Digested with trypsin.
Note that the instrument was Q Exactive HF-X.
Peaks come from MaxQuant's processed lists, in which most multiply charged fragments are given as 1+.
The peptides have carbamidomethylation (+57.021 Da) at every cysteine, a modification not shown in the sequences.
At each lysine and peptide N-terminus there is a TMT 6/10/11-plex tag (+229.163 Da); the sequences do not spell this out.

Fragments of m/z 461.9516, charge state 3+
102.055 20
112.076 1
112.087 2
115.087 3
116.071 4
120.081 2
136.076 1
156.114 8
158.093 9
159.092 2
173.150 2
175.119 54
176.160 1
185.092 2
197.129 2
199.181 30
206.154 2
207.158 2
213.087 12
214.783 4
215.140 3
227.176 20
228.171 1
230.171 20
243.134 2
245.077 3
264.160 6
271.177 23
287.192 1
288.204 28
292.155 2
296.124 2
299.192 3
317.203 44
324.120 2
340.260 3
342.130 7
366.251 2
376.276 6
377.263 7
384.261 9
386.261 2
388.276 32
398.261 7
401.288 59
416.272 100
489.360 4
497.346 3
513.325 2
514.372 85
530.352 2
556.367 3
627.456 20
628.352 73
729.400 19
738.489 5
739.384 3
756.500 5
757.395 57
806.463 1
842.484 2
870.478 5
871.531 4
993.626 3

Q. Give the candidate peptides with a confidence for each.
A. SVPDEIILLR (prob. 99%)

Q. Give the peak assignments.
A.
102.055: imm. E
112.087: imm. R-NH3
158.093: y1-NH3
175.119: y1
185.092: internal PD-CO
197.129: internal VP
199.181: internal II-CO
213.087: internal PD
215.140: internal EI-CO
227.176: internal II
230.171: intact tag
243.134: internal EI
245.077: internal DE
271.177: y2-NH3
288.204: y2
317.203: b1
324.120: internal PDE-H2O
340.260: internal IIL
342.130: internal PDE
384.261: y3-NH3
388.276: a2
398.261: b2-H2O
401.288: y3
416.272: b2
497.346: y4-NH3
513.325: b3
514.372: y4
627.456: y5
628.352: b4
729.400: a5
738.489: y6-H2O
739.384: b5-H2O
756.500: y6
757.395: b5
842.484: a6
870.478: b6
871.531: y7

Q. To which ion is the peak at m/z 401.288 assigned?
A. The peak at m/z 401.288 is assigned to y3, which represents the last 3 residues (LLR), charge 1+.